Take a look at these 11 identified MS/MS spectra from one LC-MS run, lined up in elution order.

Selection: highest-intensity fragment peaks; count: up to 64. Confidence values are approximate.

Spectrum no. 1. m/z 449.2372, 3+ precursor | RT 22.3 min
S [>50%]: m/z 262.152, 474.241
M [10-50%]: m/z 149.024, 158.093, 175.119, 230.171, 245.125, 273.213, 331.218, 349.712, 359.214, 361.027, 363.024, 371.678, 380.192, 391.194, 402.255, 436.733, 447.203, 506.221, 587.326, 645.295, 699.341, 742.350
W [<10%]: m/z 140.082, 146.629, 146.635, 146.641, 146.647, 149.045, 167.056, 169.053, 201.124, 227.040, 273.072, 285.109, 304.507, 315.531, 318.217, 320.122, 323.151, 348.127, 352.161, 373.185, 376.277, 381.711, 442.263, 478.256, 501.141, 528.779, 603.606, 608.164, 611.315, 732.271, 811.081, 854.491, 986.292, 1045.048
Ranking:
- (tmt)-EDIPRDESR | high, 99%
Chemical formula: C52[13C]4H93N16[15N]O21; Cleavages seen: 7 of 8; Neutral mass: 1344.690 Da
Peaks accounted for: y(1)-NH3 = 158.093, y(1) = 175.119, intact tag = 230.171, y(2)-NH3 = 245.125, y(2) = 262.152, y(5)-NH3++ = 323.151, a(1) = 331.218, b(1) = 359.214, y(6)-NH3++ = 371.678, y(3)-H2O = 373.185, y(6)++ = 380.192, y(3) = 391.194, y(7)++ = 436.733, b(2) = 474.241, b(6)++ = 478.256, y(4) = 506.221, b(3) = 587.326, y(5)-NH3 = 645.295, y(6)-NH3 = 742.350

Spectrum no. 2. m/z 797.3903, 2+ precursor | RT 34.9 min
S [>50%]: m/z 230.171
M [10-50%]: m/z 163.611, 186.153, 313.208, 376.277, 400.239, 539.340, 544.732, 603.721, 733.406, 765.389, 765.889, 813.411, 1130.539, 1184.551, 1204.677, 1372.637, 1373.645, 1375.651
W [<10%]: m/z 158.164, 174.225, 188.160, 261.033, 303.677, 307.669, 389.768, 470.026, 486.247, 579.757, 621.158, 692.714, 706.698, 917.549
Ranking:
- (tmt)-M(ox)SSTENC(cam)YK(tmt) | fairly high, 90%
Chemical formula: C60[13C]8H110N14[15N]2O23S2; Cleavages seen: 4 of 8; Neutral mass: 1592.766 Da
Peaks accounted for: intact tag = 230.171, y(1) = 376.277, b(2)-CH4SO = 400.239, y(2) = 539.340, p-CH4SO++ = 765.389, p-CH4SO++ isotope = 765.889, y(4) = 813.411, y(7) = 1130.539

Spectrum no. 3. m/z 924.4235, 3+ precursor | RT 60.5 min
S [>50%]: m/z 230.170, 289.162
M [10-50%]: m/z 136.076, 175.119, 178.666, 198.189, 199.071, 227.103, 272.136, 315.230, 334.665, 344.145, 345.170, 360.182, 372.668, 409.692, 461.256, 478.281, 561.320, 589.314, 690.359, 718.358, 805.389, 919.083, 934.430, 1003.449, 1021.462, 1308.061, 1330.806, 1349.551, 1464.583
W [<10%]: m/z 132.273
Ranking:
- (tmt)-SSGQESESIPEYTAEEEREDNR | fairly high, 90%
Chemical formula: C109[13C]4H176N31[15N]O49; Cleavages seen: 10 of 21; Neutral mass: 2770.249 Da
Peaks accounted for: Imm-Y = 136.076, y(1) = 175.119, internal-PE = 227.103, intact tag = 230.170, y(2)-NH3 = 272.136, y(2) = 289.162, y(5)++ = 345.170, y(6)++ = 409.692, b(3) = 461.256, a(4) = 561.320, b(4) = 589.314, a(5) = 690.359, b(5) = 718.358, b(6) = 805.389, b(7) = 934.430, b(8)-H2O = 1003.449, b(8) = 1021.462

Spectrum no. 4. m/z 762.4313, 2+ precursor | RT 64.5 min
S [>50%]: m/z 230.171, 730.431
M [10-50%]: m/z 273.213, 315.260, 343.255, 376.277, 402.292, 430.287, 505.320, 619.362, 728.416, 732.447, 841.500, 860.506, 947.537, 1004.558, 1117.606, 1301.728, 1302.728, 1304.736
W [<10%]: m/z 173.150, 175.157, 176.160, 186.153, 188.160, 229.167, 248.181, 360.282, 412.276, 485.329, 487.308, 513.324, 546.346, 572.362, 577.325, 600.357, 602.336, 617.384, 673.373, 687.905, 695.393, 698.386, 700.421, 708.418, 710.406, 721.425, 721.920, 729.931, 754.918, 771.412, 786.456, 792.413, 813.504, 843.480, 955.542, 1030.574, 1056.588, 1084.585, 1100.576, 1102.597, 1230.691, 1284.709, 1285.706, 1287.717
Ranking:
- (tmt)-LSM(ox)SQLNEK(tmt) | high, 99%
Chemical formula: C59[13C]8H116N14[15N]2O21S; Cleavages seen: 8 of 8; Neutral mass: 1522.848 Da
Peaks accounted for: intact tag = 230.171, a(1) = 315.260, b(1) = 343.255, y(1) = 376.277, a(2) = 402.292, b(2)-H2O = 412.276, b(2) = 430.287, y(2)-H2O = 487.308, y(2) = 505.320, b(3)-CH4SO = 513.324, b(3) = 577.325, b(4)-CH4SO = 600.357, y(3)-NH3 = 602.336, y(3) = 619.362, b(5)-CH4SO = 728.416, p-CH4SO++ = 730.431, y(4) = 732.447, b(5) = 792.413, b(6)-CH4SO = 841.500, y(5)-NH3 = 843.480, y(5) = 860.506, y(6) = 947.537, b(7)-CH4SO = 955.542, y(7)-CH4SO = 1030.574, b(8)-CH4SO = 1084.585, y(8)-CH4SO = 1117.606

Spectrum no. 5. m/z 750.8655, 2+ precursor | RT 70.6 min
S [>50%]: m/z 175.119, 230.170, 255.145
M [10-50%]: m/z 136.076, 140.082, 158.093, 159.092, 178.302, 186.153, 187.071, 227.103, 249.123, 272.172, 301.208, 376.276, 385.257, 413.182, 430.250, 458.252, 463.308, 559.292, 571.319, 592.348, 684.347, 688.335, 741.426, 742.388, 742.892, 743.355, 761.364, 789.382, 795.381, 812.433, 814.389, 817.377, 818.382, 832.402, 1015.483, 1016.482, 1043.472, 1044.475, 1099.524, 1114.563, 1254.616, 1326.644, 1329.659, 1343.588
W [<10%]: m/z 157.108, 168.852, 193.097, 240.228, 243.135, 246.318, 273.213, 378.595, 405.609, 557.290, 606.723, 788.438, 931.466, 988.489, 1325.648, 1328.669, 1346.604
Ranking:
- (tmt)-AEEEEPEWPR | high, 99%
Chemical formula: C63[13C]4H98N15[15N]O23; Cleavages seen: 8 of 9; Neutral mass: 1499.716 Da
Peaks accounted for: y(1)-H2O = 157.108, y(1)-NH3 = 158.093, Imm-W = 159.092, y(1) = 175.119, intact tag = 230.170, y(2)-NH3 = 255.145, y(2) = 272.172, a(1) = 273.213, b(1) = 301.208, internal-PEW = 413.182, b(2) = 430.250, y(3) = 458.252, b(3) = 559.292, y(5) = 684.347, b(4) = 688.335, a(5) = 789.382, y(6)-H2O = 795.381, b(5) = 817.377, b(5) isotope = 818.382, a(7) = 1015.483, a(7) isotope = 1016.482, b(7) = 1043.472, b(7) isotope = 1044.475

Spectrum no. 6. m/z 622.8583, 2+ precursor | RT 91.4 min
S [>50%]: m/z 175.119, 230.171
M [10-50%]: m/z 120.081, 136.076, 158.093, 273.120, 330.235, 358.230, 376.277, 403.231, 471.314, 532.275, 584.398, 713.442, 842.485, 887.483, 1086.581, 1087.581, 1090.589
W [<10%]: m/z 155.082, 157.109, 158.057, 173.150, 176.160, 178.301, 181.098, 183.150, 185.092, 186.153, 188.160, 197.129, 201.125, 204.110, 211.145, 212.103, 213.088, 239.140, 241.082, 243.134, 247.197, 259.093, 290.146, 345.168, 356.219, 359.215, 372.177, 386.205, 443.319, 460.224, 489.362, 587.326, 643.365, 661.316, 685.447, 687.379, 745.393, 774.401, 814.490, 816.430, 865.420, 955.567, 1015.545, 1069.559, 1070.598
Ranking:
- (tmt)-QLLEELDR | high, 99%
Chemical formula: C51[13C]4H94N13[15N]O18; Cleavages seen: 7 of 7; Neutral mass: 1243.702 Da
Peaks accounted for: y(1)-H2O = 157.109, y(1)-NH3 = 158.093, y(1) = 175.119, intact tag = 230.171, internal-EE-H2O = 241.082, internal-LE = 243.134, internal-EE = 259.093, y(2)-NH3 = 273.120, y(2) = 290.146, a(1) = 330.235, internal-LLE = 356.219, b(1) = 358.230, internal-LEE = 372.177, y(3)-NH3 = 386.205, y(3) = 403.231, a(2) = 443.319, b(2) = 471.314, y(4) = 532.275, b(3) = 584.398, y(5) = 661.316, a(4) = 685.447, b(4) = 713.442, y(6) = 774.401, a(5) = 814.490, b(5) = 842.485, y(7) = 887.483, b(6) = 955.567, b(7) = 1070.598

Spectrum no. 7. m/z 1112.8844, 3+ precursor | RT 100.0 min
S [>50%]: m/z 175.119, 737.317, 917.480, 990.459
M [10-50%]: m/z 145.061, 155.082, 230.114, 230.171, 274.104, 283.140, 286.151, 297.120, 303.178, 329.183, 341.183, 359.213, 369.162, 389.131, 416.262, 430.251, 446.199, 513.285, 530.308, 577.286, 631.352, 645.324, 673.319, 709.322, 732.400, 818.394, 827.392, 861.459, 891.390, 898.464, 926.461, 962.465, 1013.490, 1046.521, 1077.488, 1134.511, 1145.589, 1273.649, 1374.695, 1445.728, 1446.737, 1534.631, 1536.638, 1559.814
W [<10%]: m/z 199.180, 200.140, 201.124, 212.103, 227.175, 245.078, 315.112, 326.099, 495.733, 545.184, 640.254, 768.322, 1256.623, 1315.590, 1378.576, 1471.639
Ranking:
- (tmt)-EAM(ox)C(cam)PGVSGEDSSLLLATQVEGQTTNLQR | high, 99%
Chemical formula: C134[13C]4H231N38[15N]O52S2; Cleavages seen: 21 of 28; Neutral mass: 3335.631 Da
Peaks accounted for: internal-SG = 145.061, internal-PG = 155.082, y(1) = 175.119, internal-LL-CO = 199.180, internal-SL = 201.124, internal-TQ-H2O = 212.103, internal-LL = 227.175, internal-TQ = 230.114, intact tag = 230.171, internal-ED = 245.078, internal-SGE = 274.104, y(2)-NH3 = 286.151, y(2) = 303.178, internal-C(cam)PG = 315.112, internal-TQV = 329.183, internal-PGVS = 341.183, b(1) = 359.213, internal-SGED = 389.131, y(3) = 416.262, b(2) = 430.251, b(3)-CH4SO = 513.285, y(4) = 530.308, b(3) = 577.286, y(5) = 631.352, b(4)-CH4SO = 673.319, a(4) = 709.322, y(6) = 732.400, b(4) = 737.317, b(6)-CH4SO = 827.392, b(6) = 891.390, y(8) = 917.480, b(7)-CH4SO = 926.461, a(7) = 962.465, b(7) = 990.459, b(8)-CH4SO = 1013.490, y(9) = 1046.521, b(8) = 1077.488, b(9) = 1134.511, y(10) = 1145.589, y(11)-NH3 = 1256.623, y(11) = 1273.649, y(12) = 1374.695, b(11) = 1378.576, y(13) = 1445.728, y(13) isotope = 1446.737, b(13)-H2O = 1534.631

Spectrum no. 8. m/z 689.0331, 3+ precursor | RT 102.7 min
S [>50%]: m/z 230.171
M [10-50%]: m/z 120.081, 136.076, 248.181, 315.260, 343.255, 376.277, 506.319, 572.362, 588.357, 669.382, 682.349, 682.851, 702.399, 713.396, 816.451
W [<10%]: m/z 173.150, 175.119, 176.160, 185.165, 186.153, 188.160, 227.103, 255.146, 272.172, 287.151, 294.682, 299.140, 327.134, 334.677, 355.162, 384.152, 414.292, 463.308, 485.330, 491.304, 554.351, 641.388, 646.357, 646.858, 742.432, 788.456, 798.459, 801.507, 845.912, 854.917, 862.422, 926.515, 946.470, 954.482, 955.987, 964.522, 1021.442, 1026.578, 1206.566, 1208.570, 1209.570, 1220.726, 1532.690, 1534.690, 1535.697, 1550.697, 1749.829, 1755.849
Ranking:
- (tmt)-IYYFFREDNPDK(tmt) | high, 99%
Chemical formula: C92[13C]8H143N19[15N]2O26; Cleavages seen: 9 of 11; Neutral mass: 2064.077 Da
Peaks accounted for: Imm-F = 120.081, Imm-Y = 136.076, intact tag = 230.171, y(3)++ = 294.682, internal-YY-CO = 299.140, a(1) = 315.260, internal-YY = 327.134, b(1) = 343.255, y(1) = 376.277, y(2) = 491.304, b(2) = 506.319, y(3) = 588.357, a(3) = 641.388, b(3) = 669.382, b(8)++ = 682.349, b(8)++ isotope = 682.851, y(4) = 702.399, a(4) = 788.456, b(4) = 816.451, y(6) = 946.470
Probable second peptide in the scan: (tmt)-ALASPEQLAQLPSSGLPR, 3+, precursor 688.73. Ions: y(1) = 175.119, y(2) = 272.172, b(2) = 414.292, b(3) = 485.330, b(4) = 572.362, y(7) = 713.396, b(6) = 798.459, b(7) = 926.515

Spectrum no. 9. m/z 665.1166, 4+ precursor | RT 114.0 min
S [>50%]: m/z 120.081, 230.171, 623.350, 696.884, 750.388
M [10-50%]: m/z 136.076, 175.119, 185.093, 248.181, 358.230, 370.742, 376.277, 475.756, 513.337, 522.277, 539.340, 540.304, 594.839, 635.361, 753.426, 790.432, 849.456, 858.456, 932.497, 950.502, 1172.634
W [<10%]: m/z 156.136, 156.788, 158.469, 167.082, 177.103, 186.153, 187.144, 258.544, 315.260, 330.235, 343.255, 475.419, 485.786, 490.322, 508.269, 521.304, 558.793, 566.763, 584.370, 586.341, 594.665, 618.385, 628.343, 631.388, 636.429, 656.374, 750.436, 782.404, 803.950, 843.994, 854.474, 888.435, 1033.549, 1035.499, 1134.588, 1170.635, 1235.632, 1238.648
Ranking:
- (tmt)-EYIDVTTTLFGFATEAHRK(tmt) | high, 98%
Chemical formula: C116[13C]8H191N27[15N]2O35; Cleavages seen: 14 of 18; Neutral mass: 2656.437 Da
Peaks accounted for: Imm-F = 120.081, Imm-Y = 136.076, intact tag = 230.171, y(4)++ = 370.742, y(1) = 376.277, y(6)++ = 485.786, y(7)++ = 521.304, b(2) = 522.277, y(8)++ = 594.839, y(9)++ = 623.350, b(3) = 635.361, y(10)++ = 696.884, b(4) = 750.388, y(11)++ = 753.426, y(12)++ = 803.950, b(5) = 849.456, y(13)++ = 854.474, b(6)-H2O = 932.497, b(6) = 950.502, b(7)-H2O = 1033.549, b(8)-H2O = 1134.588

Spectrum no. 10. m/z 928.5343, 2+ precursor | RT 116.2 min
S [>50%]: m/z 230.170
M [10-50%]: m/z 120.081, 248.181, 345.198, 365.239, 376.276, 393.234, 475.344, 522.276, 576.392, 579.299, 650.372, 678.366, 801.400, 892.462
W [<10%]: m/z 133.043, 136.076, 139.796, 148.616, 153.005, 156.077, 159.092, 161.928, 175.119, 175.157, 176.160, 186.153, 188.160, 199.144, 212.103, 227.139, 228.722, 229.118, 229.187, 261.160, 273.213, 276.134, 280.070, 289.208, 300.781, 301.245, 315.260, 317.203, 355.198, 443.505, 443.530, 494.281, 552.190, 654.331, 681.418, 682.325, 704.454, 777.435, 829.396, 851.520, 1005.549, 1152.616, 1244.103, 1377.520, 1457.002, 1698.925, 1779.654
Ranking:
- (tmt)-YEGVVDIFQTVK(tmt) | high, 99%
Chemical formula: C81[13C]8H140N16[15N]2O24; Cleavages seen: 11 of 11; Neutral mass: 1855.054 Da
Peaks accounted for: Imm-F = 120.081, Imm-Y = 136.076, internal-VV = 199.144, internal-DI = 229.118, intact tag = 230.170, internal-IF = 261.160, internal-FQ = 276.134, a(1) = 365.239, y(1) = 376.276, b(1) = 393.234, y(2) = 475.344, a(2) = 494.281, b(2) = 522.276, y(3) = 576.392, b(3) = 579.299, a(4) = 650.372, b(4) = 678.366, y(4) = 704.454, b(5) = 777.435, y(5) = 851.520, b(6) = 892.462, b(7) = 1005.549, b(8) = 1152.616

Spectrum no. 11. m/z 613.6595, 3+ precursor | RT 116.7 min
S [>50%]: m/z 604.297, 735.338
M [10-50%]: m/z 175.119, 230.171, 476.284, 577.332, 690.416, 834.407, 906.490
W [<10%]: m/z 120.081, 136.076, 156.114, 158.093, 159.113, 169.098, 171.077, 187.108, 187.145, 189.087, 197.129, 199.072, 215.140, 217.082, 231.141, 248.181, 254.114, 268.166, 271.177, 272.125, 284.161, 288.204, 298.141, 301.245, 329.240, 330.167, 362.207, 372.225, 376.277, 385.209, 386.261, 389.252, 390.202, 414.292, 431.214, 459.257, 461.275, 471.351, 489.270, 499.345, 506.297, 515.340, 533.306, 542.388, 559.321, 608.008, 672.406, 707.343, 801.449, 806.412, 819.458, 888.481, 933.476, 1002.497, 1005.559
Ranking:
- (tmt)-C(cam)VDMVVSELTSTIR | high, 99%
Chemical formula: C74[13C]4H136N19[15N]O26S2; Cleavages seen: 13 of 13; Neutral mass: 1837.957 Da
Peaks accounted for: y(1)-NH3 = 158.093, internal-VS-CO = 159.113, internal-VS-H2O = 169.098, internal-TS-H2O = 171.077, y(1) = 175.119, internal-VS = 187.108, internal-LT-CO = 187.145, internal-TS = 189.087, internal-LT-H2O = 197.129, internal-SE-H2O = 199.072, internal-LT = 215.140, internal-SE = 217.082, intact tag = 230.171, y(2)-NH3 = 271.177, y(2) = 288.204, internal-SEL = 330.167, a(1) = 362.207, y(3)-NH3 = 372.225, y(3) = 389.252, b(1) = 390.202, internal-SELT = 431.214, y(4)-NH3 = 459.257, a(2) = 461.275, y(4) = 476.284, b(2) = 489.270, y(5)-H2O = 559.321, y(5) = 577.332, b(3) = 604.297, y(6)-H2O = 672.406, y(6) = 690.416, a(4) = 707.343, b(4) = 735.338, y(7)-H2O = 801.449, a(5) = 806.412, y(7) = 819.458, b(5) = 834.407, y(8)-H2O = 888.481, y(8) = 906.490, b(6) = 933.476, b(7)-H2O = 1002.497, y(9) = 1005.559

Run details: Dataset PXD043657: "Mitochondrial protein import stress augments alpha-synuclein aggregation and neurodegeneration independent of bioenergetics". The sample material stems from Mus musculus. Recorded for this sample: material: spinal cord, Triton X-100 insoluble fraction; extract: 0.5% Triton X-100 insoluble fraction. The proteins underwent trypsin digestion. For these measurements the instrument was Orbitrap Fusion Lumos.